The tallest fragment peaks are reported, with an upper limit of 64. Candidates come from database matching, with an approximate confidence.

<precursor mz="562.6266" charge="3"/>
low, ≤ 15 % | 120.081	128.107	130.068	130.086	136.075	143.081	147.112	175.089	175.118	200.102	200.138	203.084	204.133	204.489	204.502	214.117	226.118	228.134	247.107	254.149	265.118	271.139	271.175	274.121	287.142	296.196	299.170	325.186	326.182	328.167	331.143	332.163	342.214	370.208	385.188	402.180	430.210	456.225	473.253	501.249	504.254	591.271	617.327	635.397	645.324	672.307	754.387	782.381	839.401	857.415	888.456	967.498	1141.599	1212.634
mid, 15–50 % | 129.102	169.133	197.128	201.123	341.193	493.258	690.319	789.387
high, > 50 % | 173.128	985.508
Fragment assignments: y1 at 147.11 | y2 at 204.13 | y3 at 341.19 | y4 at 504.25 | y6 at 690.32 | y7 at 789.39 | y8 at 888.46 | y9 at 985.51 | y9++ at 493.26 | y11 at 1141.60 | y12 at 1212.63 | b2 at 201.12 | b3 at 332.16 | y1-H2O at 129.10 | y1-NH3 at 130.09 | y6-H2O at 672.31 | y9-H2O at 967.50 | b4-H2O at 385.19 | b5-H2O at 456.23 | a2 at 173.13 | int AA at 143.08 | int VP-CO at 169.13 | int MA-CO at 175.09 | int VP at 197.13 | int AAG at 200.10 | int MA at 203.08 | int AAA at 214.12 | int AGV at 228.13 | int GVP at 254.15 | int AAAG at 271.14 | int MAA at 274.12 | int VPV at 296.20 | int AAGV at 299.17 | int AGVP at 325.19 | int PVVEGY at 645.32 | imm. Y at 136.08
Candidate sequences:
1. SIMAAAGVPVVEGYHGK, 0.99
Modifications: none
Formula: C75H120N20O22S
Theoretical neutral mass: 1684.8607 Da
Error: -1.6 ppm
Explained intensity: 79%
Backbone bonds with an ion: 12 of 16
Organism: Mus musculus
Precursor neutral mass: 1684.858 Da
Residues the ladder does not order: S1-I2, G7-V8, E12-G13

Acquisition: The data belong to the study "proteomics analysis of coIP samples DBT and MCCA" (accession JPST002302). Sample species: Mus musculus. The sample: genotype: wild type; treatment: anti-MCCA antibody pull-down. The proteins were cleaved with trypsin. Fragmentation by HCD; spectra measured on Q Exactive.